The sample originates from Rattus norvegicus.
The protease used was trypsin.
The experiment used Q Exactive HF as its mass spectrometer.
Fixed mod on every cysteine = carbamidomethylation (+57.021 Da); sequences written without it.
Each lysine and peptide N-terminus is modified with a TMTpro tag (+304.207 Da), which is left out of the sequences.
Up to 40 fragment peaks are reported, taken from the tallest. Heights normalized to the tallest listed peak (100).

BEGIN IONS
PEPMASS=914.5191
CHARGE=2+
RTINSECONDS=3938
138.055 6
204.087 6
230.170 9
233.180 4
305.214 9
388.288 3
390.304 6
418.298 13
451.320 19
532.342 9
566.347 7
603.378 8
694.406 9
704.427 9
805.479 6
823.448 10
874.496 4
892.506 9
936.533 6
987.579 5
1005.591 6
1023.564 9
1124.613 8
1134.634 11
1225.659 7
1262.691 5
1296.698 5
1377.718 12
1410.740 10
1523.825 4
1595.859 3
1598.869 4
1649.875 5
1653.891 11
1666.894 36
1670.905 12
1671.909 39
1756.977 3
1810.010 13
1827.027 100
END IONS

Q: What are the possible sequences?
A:
  LNATTSLEQDK (prob. 99%)

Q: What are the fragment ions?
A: 305.214 whole tag; 390.304 a1; 418.298 b1; 451.320 y1; 532.342 b2; 566.347 y2; 603.378 b3; 694.406 y3; 704.427 b4; 805.479 b5; 823.448 y4; 874.496 b6-H2O; 892.506 b6; 936.533 y5; 987.579 b7-H2O; 1005.591 b7; 1023.564 y6; 1124.613 y7; 1134.634 b8; 1225.659 y8; 1262.691 b9; 1296.698 y9; 1377.718 b10; 1410.740 y10

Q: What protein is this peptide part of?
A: Wolframin ER transmembrane glycoprotein (Wfs1, E9PT53), residues 80 to 90.

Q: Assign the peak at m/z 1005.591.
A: m/z 1005.591 is due to b7, that is, the first 7 residues (LNATTSL), charge 1+.

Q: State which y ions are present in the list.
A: y1, y2, y3, y4, y5, y6, y7, y8, y9 and y10.

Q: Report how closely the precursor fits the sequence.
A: That is an error of +0.1 ppm, since the calculated m/z is 914.5190.